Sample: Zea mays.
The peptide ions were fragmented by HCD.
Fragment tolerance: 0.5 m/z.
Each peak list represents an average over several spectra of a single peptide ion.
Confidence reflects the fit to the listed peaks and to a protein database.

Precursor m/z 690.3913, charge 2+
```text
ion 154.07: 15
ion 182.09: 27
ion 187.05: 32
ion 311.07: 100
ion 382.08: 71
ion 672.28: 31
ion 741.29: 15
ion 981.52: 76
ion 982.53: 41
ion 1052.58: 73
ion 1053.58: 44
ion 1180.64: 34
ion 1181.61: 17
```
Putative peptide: QAQALAGGPLVQAR
Reliability: 0.60
Interpreted peaks:
```text
ion 154.07: 15 ?
ion 182.09: 27 b2-H2O
ion 187.05: 32 ?
ion 311.07: 100 b3-NH3
ion 382.08: 71 b4-NH3
ion 672.28: 31 ?
ion 741.29: 15 ?
ion 981.52: 76 y10
ion 982.53: 41 y10 isotope
ion 1052.58: 73 y11
ion 1053.58: 44 y11 isotope
ion 1180.64: 34 y12
ion 1181.61: 17 y12 isotope
```